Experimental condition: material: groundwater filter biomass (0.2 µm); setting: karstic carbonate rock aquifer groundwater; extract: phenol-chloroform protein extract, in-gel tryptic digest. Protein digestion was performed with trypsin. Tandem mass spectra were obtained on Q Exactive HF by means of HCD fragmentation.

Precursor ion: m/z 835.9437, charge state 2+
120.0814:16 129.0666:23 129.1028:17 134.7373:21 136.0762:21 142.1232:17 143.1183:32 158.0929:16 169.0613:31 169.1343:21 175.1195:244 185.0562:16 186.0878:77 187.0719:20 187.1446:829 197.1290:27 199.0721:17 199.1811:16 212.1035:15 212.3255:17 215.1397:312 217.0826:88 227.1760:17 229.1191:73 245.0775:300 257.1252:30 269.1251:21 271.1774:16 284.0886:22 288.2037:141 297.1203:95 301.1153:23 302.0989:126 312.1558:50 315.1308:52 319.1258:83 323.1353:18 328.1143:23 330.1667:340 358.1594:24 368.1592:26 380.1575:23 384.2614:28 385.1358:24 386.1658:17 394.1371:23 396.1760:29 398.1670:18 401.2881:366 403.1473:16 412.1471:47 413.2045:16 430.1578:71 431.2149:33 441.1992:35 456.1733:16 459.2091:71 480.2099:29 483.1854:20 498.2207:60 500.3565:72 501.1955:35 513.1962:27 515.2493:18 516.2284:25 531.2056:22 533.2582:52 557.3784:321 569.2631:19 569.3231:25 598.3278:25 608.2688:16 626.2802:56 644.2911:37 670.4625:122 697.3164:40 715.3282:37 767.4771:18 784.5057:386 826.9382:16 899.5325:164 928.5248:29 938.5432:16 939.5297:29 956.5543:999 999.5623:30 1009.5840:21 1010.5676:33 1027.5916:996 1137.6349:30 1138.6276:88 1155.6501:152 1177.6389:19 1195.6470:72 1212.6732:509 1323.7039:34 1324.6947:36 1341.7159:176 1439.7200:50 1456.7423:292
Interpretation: TLDEGQAGDNLGVLLR
P(correct): 0.99
Mods: none
Monoisotopic mass: 1669.8635 Da
Bonds covered: 14 of 15
Fragment matches:
AG internal	129.0666
y1-NH3	158.0929
EG-H2O internal	169.0613
y1	175.1195
GQ internal	186.0878
EG internal	187.0719
a2	187.1446
b2-H2O	197.1290
LL-CO internal	199.1811
b2	215.1397
DE-CO internal	217.0826
LL internal	227.1760
LD internal	229.1191
DE internal	245.0775
GQA internal	257.1252
y2-NH3	271.1774
DEG-H2O internal	284.0886
y2	288.2037
EGQ-H2O internal	297.1203
DEG internal	302.0989
b3-H2O	312.1558
EGQ internal	315.1308
b3	330.1667
LDE internal	358.1594
y3-NH3	384.2614
EGQA internal	386.1658
y3	401.2881
DEGQ internal	430.1578
a4	431.2149
b4-H2O	441.1992
b4	459.2091
b5-H2O	498.2207
y4	500.3565
b5	516.2284
y5	557.3784
y11-H2O++	569.3231
y12-NH3++	598.3278
b6-H2O	626.2802
b6	644.2911
y6	670.4625
b7-H2O	697.3164
b7	715.3282
y7-NH3	767.4771
y7	784.5057
parent-H2O++	826.9382
y8	899.5325
y9-H2O	938.5432
y9-NH3	939.5297
y9	956.5543
y10-H2O	1009.5840
y10-NH3	1010.5676
y10	1027.5916
y11-H2O	1137.6349
y11-NH3	1138.6276
y11	1155.6501
y12-NH3	1195.6470
y12	1212.6732
y13-H2O	1323.7039
y13-NH3	1324.6947
y13	1341.7159
y14-NH3	1439.7200
y14	1456.7423